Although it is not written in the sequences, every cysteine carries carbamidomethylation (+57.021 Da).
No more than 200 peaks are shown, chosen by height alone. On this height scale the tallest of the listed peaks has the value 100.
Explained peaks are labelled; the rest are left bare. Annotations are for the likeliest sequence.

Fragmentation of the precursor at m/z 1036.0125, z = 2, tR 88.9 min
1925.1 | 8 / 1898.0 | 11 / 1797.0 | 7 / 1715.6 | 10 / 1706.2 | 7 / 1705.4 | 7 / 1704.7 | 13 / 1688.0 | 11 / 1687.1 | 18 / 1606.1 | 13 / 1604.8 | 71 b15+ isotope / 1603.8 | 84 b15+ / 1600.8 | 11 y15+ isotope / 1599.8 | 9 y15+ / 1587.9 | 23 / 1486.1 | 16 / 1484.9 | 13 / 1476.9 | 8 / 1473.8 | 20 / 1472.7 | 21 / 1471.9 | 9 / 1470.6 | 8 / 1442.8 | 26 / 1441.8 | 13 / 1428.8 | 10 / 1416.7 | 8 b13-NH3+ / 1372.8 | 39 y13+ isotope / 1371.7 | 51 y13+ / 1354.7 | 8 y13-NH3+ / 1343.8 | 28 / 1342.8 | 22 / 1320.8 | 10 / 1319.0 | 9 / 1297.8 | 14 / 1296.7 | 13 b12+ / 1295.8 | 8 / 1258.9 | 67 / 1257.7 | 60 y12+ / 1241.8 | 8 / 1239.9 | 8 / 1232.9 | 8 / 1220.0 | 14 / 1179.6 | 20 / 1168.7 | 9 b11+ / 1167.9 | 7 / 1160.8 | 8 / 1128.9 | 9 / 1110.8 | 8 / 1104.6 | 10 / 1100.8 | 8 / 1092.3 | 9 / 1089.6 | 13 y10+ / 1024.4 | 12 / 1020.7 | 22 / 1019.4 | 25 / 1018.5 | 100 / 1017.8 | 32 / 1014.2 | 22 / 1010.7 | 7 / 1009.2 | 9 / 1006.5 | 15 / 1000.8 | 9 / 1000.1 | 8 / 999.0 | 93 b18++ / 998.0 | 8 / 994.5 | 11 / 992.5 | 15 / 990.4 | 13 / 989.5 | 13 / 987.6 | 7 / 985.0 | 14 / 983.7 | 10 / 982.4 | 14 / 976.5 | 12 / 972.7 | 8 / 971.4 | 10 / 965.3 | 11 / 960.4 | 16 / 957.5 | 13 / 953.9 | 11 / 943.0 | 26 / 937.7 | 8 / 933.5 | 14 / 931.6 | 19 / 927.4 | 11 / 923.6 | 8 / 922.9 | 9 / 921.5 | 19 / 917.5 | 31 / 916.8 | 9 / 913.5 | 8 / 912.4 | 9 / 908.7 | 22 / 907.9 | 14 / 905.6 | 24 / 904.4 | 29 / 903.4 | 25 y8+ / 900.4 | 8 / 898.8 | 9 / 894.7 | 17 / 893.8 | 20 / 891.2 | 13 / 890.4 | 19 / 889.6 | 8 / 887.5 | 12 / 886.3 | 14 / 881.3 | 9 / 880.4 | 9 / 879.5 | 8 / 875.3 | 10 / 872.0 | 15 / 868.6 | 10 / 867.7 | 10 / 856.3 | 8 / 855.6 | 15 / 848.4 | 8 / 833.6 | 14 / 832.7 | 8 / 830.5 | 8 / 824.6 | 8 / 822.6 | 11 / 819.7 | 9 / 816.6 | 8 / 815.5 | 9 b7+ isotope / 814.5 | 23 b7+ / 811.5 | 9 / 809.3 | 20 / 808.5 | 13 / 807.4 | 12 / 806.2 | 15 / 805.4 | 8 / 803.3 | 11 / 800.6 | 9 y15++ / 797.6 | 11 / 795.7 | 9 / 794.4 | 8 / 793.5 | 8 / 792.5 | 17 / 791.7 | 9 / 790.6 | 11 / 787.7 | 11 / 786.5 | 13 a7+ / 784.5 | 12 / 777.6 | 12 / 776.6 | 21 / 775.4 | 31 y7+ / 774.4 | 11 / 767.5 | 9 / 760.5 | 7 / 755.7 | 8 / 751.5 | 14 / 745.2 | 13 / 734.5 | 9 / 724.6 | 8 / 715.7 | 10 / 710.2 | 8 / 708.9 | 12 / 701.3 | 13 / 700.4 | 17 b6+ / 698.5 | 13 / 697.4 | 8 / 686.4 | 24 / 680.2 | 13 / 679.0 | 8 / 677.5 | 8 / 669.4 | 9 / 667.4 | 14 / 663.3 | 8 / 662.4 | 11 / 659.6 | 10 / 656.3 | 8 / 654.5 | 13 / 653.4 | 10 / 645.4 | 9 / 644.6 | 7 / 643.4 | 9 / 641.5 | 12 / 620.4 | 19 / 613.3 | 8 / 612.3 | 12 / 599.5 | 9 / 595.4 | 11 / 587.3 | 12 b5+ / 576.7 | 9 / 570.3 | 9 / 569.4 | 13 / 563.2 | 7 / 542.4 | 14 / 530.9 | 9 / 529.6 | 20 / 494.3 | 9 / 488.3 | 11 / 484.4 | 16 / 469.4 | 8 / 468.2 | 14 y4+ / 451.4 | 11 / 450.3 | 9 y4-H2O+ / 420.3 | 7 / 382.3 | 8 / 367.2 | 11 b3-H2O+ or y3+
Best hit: VWVSDINPASVQHAVTQYG
Conf.: confident
PTMs: none; Chemical formula: C93H139N25O29; Monoisotopic mass: 2070.0171 Da; Error: -3.2 ppm; Explained intensity: 22%; Organism: Myxococcus xanthus; Measured neutral mass: 2070.010 Da; Peptide ends: one end was not made by the enzyme; Order not fixed by the main ion series: V1-S4, P8-A9, S10-V11, H13-V15, T16-Y18

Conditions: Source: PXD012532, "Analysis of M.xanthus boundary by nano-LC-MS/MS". The origin of the sample is Myxococcus xanthus DK 1622. Recorded for this sample: strain: DK1622; material: colony cells from interaction zone; medium: CTT agar (1.5%); pairing: wild type with wild type (non-boundary); genotype: wild type. Protease for the digest: trypsin. The measurements used LTQ Orbitrap Velos as the mass spectrometer and CID for fragmentation. The fragment scans are low resolution (about ±0.5 m/z).